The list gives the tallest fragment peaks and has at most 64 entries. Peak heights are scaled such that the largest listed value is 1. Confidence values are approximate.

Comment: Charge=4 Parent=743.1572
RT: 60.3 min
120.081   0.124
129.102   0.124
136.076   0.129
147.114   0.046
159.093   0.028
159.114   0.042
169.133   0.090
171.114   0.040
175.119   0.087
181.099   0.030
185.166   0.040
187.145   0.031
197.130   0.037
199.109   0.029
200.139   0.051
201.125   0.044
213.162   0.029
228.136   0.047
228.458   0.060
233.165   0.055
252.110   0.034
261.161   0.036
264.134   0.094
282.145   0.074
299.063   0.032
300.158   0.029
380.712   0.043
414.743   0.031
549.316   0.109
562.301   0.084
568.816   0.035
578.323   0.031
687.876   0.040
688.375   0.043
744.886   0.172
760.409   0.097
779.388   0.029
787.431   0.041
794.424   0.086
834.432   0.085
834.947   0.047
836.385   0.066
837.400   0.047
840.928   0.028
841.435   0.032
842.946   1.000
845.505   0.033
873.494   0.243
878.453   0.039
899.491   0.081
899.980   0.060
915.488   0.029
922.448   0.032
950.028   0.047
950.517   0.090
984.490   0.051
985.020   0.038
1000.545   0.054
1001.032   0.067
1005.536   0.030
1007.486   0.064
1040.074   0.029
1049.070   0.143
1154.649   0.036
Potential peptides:
1) LAIHNPNLPTTLPVNSQNIQPVRYNR (confidence 90%)
PTMs: none
Molecular formula: C131H213N41O38
Precursor mass error: +0.1 ppm
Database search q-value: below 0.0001
Protein: Krueppel-like factor 5 (KLF5, Q13887)
Species: Homo sapiens
Order not fixed by the main ion series: L1-N5, P6-N7, S16-N25
Annotation:
- 175.12: y1
- 687.88: y11²⁺
- 744.89: y12²⁺
- 794.42: y13²⁺
- 842.95: y14²⁺
- 562.30: y14³⁺
- 899.49: y15²⁺
- 950.03: y16²⁺
- 1000.55: y17²⁺
- 1049.07: y18²⁺
- 549.32: b5
- 760.41: b7
- 380.71: b7²⁺
- 873.49: b8
- 787.43: y6-NH3
- 915.49: y7-NH3
- 834.43: y14-NH3²⁺
- 1040.07: y18-H2O²⁺
- 1154.65: b11-H2O
- 578.32: b11-NH3²⁺
- 845.51: a8
- 169.13: int(PV-CO)
- 171.11: int(PT-CO)
- 181.10: int(PT-H2O)
- 197.13: int(PV)
- 199.11: int(PT)
- 200.14: int(NL-CO)
- 228.14: int(NL)
- 252.11: int(HN)
- 282.15: int(PTT-H2O)
- 300.16: int(PTT)
- 136.08: imm(Y)
- 688.38: y11²⁺ M+1

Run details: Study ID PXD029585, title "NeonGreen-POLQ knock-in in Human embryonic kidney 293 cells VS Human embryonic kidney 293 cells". The sample was sourced from Homo sapiens. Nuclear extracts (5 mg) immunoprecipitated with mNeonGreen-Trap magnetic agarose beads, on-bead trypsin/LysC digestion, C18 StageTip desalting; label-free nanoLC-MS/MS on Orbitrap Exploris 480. Experimental condition: strain: HEK-293T; material: nuclear extract; extract: mNeonGreen-Trap immunoprecipitation. Protease used: trypsin. Spectra from Orbitrap Exploris 480, fragmentation method HCD.